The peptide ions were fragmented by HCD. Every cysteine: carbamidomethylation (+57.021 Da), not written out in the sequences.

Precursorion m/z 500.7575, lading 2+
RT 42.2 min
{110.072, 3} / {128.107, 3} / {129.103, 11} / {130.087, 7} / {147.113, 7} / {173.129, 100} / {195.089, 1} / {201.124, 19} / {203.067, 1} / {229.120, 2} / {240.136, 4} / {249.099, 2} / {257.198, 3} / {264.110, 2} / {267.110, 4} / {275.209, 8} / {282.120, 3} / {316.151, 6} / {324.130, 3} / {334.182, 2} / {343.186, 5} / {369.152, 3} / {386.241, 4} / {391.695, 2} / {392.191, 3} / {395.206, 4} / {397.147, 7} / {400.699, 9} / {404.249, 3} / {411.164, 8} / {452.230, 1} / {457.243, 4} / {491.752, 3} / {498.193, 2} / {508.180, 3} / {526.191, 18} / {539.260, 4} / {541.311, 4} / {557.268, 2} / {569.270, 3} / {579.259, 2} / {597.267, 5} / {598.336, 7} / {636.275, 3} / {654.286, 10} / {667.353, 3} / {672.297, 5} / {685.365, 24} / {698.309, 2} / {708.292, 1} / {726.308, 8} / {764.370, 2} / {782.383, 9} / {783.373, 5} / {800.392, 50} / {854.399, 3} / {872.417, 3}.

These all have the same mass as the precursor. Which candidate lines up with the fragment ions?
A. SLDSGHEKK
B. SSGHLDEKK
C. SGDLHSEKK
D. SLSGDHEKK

It's A: SLDSGHEKK. b and y ions matched: 15 for A, 8 for B, 7 for C and 11 for D.

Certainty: very high
Peak assignments: 147.113 (y1); 275.209 (y2); 404.249 (y3); 541.311 (y4); 598.336 (y5); 685.365 (y6); 343.186 (y6++); 800.392 (y7); 400.699 (y7++); 457.243 (y8++); 201.124 (b2); 316.151 (b3); 597.267 (b6); 726.308 (b7); 854.399 (b8); 129.103 (y1-H2O); 130.087 (y1-NH3); 257.198 (y2-H2O); 386.241 (y3-H2O); 667.353 (y6-H2O); 334.182 (y6-H2O++); 782.383 (y7-H2O); 783.373 (y7-NH3); 391.695 (y7-H2O++); 392.191 (y7-NH3++); 579.259 (b6-H2O); 708.292 (b7-H2O); 173.129 (a2); 569.270 (a6); 698.309 (a7); 491.752 (prec-H2O++); 195.089 (internal GH); 203.067 (internal DS); 229.120 (internal LD); 249.099 (internal HE-H2O); 264.110 (internal SGH-H2O); 267.110 (internal HE); 282.120 (internal SGH); 324.130 (internal GHE); 395.206 (internal HEK); 397.147 (internal DSGH); 411.164 (internal SGHE); 452.230 (internal GHEK); 110.072 (immonium H)